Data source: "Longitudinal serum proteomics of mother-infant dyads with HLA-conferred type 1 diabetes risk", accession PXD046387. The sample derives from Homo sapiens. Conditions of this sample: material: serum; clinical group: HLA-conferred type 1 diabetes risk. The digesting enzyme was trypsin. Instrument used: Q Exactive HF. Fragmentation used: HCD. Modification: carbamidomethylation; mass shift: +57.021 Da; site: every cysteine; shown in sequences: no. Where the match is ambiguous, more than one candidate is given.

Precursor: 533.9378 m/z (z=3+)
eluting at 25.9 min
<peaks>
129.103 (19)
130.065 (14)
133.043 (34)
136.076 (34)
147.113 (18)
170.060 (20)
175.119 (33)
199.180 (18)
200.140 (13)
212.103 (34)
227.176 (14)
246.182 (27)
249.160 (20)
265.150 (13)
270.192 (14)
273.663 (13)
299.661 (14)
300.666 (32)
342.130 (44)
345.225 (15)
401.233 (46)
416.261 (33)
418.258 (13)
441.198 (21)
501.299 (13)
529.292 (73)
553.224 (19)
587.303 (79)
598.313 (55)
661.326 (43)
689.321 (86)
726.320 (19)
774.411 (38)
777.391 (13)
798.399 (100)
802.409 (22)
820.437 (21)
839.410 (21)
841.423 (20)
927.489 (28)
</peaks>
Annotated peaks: 147.113 -> y1 +K | 246.182 -> y2 +V | 587.303 -> y5 +PED | 798.399 -> y7 +PN | 270.192 -> b2 +RL | 401.233 -> b3 +M | 529.292 -> b4 +Q | 265.150 -> b4^2+ | 689.321 -> b5 +C | 802.409 -> b6 +L | 129.103 -> y1-H2O | 501.299 -> a4 | 661.326 -> a5 | 774.411 -> a6 | 342.130 -> int. PED | 441.198 -> int. PEDV | 553.224 -> int. PNPED | 133.043 -> imm. C(cam)
Possible identities:
1) RLMQCLPNPEDVK	99%
PTMs: only the fixed ones
Error: +0.4 ppm
Bonds covered: 8 of 12
Protein match: C4b-binding protein alpha chain (C4BPA, P04003)
Protein positions: 554-566
Organism: Homo sapiens
Precursor neutral mass: 1598.792 Da
Order taken from the database: R1-L2, P7-N8, P9-D11